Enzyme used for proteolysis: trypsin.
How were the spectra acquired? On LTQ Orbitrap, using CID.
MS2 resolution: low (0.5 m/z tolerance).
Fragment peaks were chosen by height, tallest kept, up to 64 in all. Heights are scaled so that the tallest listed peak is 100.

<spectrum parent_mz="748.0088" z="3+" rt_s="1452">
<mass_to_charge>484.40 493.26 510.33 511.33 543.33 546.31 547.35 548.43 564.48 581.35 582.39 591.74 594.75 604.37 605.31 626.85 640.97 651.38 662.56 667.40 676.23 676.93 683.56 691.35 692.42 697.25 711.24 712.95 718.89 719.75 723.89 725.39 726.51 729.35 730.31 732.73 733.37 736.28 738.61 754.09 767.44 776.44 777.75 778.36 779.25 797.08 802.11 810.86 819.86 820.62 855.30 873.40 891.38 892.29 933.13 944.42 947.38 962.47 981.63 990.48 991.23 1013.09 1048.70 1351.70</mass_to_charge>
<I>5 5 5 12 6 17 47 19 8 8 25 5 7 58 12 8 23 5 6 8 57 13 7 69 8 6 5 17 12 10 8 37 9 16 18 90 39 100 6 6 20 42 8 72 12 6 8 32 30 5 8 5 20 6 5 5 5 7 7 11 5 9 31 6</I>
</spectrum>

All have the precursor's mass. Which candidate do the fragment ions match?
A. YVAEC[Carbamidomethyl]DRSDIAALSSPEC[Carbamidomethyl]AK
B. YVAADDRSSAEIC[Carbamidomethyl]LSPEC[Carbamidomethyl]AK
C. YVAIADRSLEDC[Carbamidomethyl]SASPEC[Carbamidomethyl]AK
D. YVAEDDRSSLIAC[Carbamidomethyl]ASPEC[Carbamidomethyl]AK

YVAEC[Carbamidomethyl]DRSDIAALSSPEC[Carbamidomethyl]AK, labeled A. Matched fragment ions of the b and y series: 19 for A, 10 for B, 11 for C and 9 for D.

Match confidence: 99%
Peak labels:
ion	m/z
b13(2+)	732.73
y7	778.36
y6	691.35
y5	604.37
b12(2+)	676.23
b14(2+)	776.44
y15(2+) or b15-18(2+)	810.86
b19(2+)	1048.70
b15(2+)	819.86
b11(2+)	640.97
y8	891.38
b14-18(2+)	767.44
y7 M+1	779.25
y18(2+)	990.48
b18(2+)	1013.09
y6 M+1	692.42
y9	962.47
y8 M+1	892.29
b12	1351.70
b17(2+)	933.13
y9-18	944.42
y8-18	873.40